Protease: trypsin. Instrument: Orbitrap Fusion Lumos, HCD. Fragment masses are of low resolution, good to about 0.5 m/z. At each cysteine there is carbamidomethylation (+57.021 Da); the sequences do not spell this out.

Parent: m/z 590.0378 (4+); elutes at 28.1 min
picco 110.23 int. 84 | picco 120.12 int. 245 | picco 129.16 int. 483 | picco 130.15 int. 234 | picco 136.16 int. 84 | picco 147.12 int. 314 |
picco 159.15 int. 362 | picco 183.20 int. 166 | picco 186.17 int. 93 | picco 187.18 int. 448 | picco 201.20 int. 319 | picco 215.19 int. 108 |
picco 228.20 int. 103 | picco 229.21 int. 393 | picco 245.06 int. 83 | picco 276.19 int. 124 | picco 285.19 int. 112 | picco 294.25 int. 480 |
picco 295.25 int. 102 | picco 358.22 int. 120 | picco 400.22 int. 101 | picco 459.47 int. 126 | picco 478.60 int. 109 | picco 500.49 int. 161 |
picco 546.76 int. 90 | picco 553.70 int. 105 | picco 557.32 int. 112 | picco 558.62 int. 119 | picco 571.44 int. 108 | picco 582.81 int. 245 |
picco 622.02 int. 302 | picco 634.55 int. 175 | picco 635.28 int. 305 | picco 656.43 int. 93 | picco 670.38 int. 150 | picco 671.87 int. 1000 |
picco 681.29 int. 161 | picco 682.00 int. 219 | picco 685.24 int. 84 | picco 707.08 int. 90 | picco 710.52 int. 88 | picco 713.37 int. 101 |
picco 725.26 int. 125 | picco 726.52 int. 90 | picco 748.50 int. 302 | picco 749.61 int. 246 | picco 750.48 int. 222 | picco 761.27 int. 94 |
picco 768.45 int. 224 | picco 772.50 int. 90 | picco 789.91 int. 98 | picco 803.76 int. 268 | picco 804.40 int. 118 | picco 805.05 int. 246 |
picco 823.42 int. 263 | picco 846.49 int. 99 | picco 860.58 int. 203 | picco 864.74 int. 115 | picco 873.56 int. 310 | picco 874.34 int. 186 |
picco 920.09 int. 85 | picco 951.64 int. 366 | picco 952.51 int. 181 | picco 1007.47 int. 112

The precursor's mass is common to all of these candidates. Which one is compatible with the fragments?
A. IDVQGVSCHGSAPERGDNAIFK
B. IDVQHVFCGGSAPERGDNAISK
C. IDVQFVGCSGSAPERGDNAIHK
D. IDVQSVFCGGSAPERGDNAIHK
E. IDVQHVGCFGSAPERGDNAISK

The peptide is IDVQGVSCHGSAPERGDNAIFK (A).

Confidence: 99%
Assigned peaks:
147.12	y1
294.25	y2
500.49	y14(3+)
873.56	y16(2+)
582.81	y16(3+)
951.64	y18(2+)
229.21	b2
129.16	y1-H2O
276.19	y2-H2O
201.20	a2
681.29	y13(2+) or b7-H2O
710.52	b14-H2O(2+) or y20(3+)
110.23	immonium H
120.12	immonium F